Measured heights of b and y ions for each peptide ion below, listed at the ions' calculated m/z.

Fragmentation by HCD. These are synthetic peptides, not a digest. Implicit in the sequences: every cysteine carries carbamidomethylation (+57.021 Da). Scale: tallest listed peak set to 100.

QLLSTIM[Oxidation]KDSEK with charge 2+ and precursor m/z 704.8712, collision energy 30
1054.509:100% [y9]
1167.593:78% [y10]
242.150:68% [b2]
147.113:52% [y1]
355.234:46% [b3]
584.300:42% [y10^2]
363.187:34% [y3]
967.477:34% [y8]
527.758:32% [y9^2]
753.345:32% [y6]
866.429:26% [y7]
478.214:22% [y4]
640.842:20% [y11^2]
606.309:18% [y5]
276.155:6% [y2]
484.242:4% [y8^2]
631.818:4% [b11^2]
1046.555:4% [b9]

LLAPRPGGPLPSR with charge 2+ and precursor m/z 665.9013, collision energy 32
780.436:100% [y8]
227.175:69% [b2]
175.119:59% [y1]
972.599:59% [b10]
517.299:33% [y10^2]
1156.684:27% [b12]
551.366:26% [b5]
359.204:17% [y3]
552.817:16% [y11^2]
762.462:12% [b8]
298.213:11% [b3]
390.722:10% [y8^2]
609.359:6% [y12^2]
626.362:5% [y6]
683.383:5% [y7]
859.515:5% [b9]
262.151:3% [y2]
569.341:3% [y5]
705.441:3% [b7]
381.735:2% [b8^2]

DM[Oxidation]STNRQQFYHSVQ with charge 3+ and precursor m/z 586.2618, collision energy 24
747.858:100% [y12^2]
263.070:26% [b2]
147.076:25% [y1]
704.342:17% [y11^2]
805.854:11% [b13^2]
653.818:10% [y10^2]
780.367:9% [y6]
756.320:8% [b12^2]
489.209:6% [b8^2]
633.299:6% [y5]
350.102:4% [b3]
712.804:4% [b11^2]
246.145:3% [y2]
470.236:3% [y4]
596.797:3% [y9^2]
333.177:2% [y3]
361.150:2% [b6^2]
425.180:2% [b7^2]
562.743:2% [b9^2]
849.352:2% [b7]
908.426:2% [y7]
390.687:1% [y6^2]

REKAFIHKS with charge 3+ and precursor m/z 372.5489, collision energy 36
234.145:100% [y2]
414.246:100% [b3]
371.204:68% [y3]
286.151:65% [b2]
632.352:48% [b5]
485.283:38% [b4]
243.145:37% [b4^2]
106.050:33% [y1]
745.436:13% [b6]
484.288:12% [y4]
631.356:9% [y5]
441.751:6% [b7^2]

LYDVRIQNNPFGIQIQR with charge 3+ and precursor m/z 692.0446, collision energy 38
714.426:100% [y6]
958.547:49% [y8]
861.494:39% [y7]
175.119:32% [y1]
544.320:27% [y4]
1116.580:21% [b9]
841.976:20% [y14^2]
416.262:14% [y3]
657.404:14% [y5]
899.490:14% [y15^2]
647.351:13% [b5]
1002.537:12% [b8]
1072.590:12% [y9]
303.178:11% [y2]
392.182:11% [b3]
277.155:9% [b2]
888.494:8% [b7]
479.777:5% [y8^2]
760.435:4% [b6]
792.442:3% [y13^2]
981.021:3% [y16^2]
1186.633:3% [y10]
491.250:2% [b4]
1427.775:1% [y12]

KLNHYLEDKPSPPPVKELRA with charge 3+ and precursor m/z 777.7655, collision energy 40
812.499:100% [y7]
455.279:89% [y8^2]
909.552:86% [y8]
1006.604:54% [y9]
359.240:46% [y3]
406.753:43% [y7^2]
1190.689:31% [y11]
616.378:28% [y5]
503.806:27% [y9^2]
493.288:26% [b4]
1093.636:20% [y10]
656.352:19% [b5]
246.156:18% [y2]
715.446:16% [y6]
1013.505:16% [b8]
488.283:12% [y4]
769.436:12% [b6]
898.478:11% [b7]
356.229:7% [b3]
242.186:4% [b2]
1141.600:4% [b9]
358.227:3% [y6^2]
619.830:3% [b10^2]
247.148:1% [b4^2]

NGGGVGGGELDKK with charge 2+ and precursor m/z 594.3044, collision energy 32
803.426:100% [y8]
286.115:49% [b4]
537.283:30% [y12^2]
275.208:27% [y2]
172.072:26% [b2]
508.772:17% [y11^2]
746.404:17% [y7]
229.093:13% [b3]
959.516:13% [y10]
902.494:12% [y9]
1016.537:11% [y11]
147.113:10% [y1]
385.183:9% [b5]
390.235:8% [y3]
402.217:7% [y8^2]
480.261:7% [y10^2]
503.319:6% [y4]
689.383:6% [y6]
451.751:4% [y9^2]
913.401:4% [b11]
1073.559:3% [y12]
632.361:2% [y5]

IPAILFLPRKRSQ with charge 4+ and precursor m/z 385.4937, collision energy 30
516.309:100% [y8^2]
386.233:98% [y6^2]
664.912:96% [y11^2]
629.393:71% [y10^2]
572.851:70% [y9^2]
282.181:48% [b3]
442.775:39% [y7^2]
395.265:31% [b4]
475.961:14% [y12^3]
211.144:7% [b2]

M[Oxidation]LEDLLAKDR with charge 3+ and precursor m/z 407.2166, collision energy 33
489.278:100% [y4]
418.241:39% [y3]
175.119:32% [y1]
602.362:30% [y5]
290.146:21% [y2]
358.227:16% [y6^2]
301.685:12% [y5^2]
245.143:11% [y4^2]
415.740:11% [y7^2]
480.261:11% [y8^2]
715.446:7% [y6]
830.473:6% [y7]
505.196:5% [b4]
209.624:4% [y3^2]
261.127:4% [b2]
536.803:3% [y9^2]
390.169:2% [b3]
959.516:2% [y8]

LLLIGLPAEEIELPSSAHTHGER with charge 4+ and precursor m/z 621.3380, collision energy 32
539.755:100% [y10^2]
227.175:27% [b2]
596.297:25% [y11^2]
1078.502:24% [y10]
620.634:22% [y17^3]
660.818:22% [y12^2]
340.259:14% [b3]
510.365:14% [b5]
930.448:13% [y17^2]
623.449:12% [b6]
717.360:11% [y13^2]
491.228:9% [y9^2]
360.172:8% [y10^3]
599.290:8% [y5]
736.349:8% [y6]
498.242:6% [y4]
781.882:6% [y14^2]
846.403:6% [y15^2]
1049.624:6% [b10]
447.712:5% [y8^2]
981.450:5% [y9]
361.183:4% [y3]
881.921:4% [y16^2]
894.418:4% [y8]
175.119:3% [y1]
1191.587:3% [y11]
368.678:2% [y6^2]
453.344:2% [b4]
791.539:2% [b8]
920.582:2% [b9]
1015.500:2% [y19^2]
1320.629:2% [y12]
397.867:1% [y11^3]
658.329:1% [y18^3]

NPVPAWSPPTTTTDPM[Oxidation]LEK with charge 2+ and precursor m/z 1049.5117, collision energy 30
311.171:100% [b3]
633.328:64% [y5]
1346.651:50% [y12]
212.103:44% [b2]
673.829:27% [y12^2]
1433.683:16% [y13]
752.373:10% [b7]
894.430:10% [y16^2]
1249.621:8% [b12]
1787.852:8% [y16]
479.261:4% [b5]
717.345:4% [y13^2]
1051.498:4% [y9]
276.155:3% [y2]
665.341:3% [b6]
748.355:3% [y6]
943.964:3% [y17^2]
389.239:2% [y3]

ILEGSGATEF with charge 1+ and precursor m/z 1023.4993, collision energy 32
227.175:100% [b2]
628.330:49% [b7]
356.218:42% [b3]
396.177:42% [y3]
557.293:31% [b6]
729.378:26% [b8]
668.289:24% [y7]
413.239:19% [b4]
797.331:15% [y8]
858.420:14% [b9]
500.271:12% [b5]
166.086:11% [y1]
295.129:11% [y2]
611.267:10% [y6]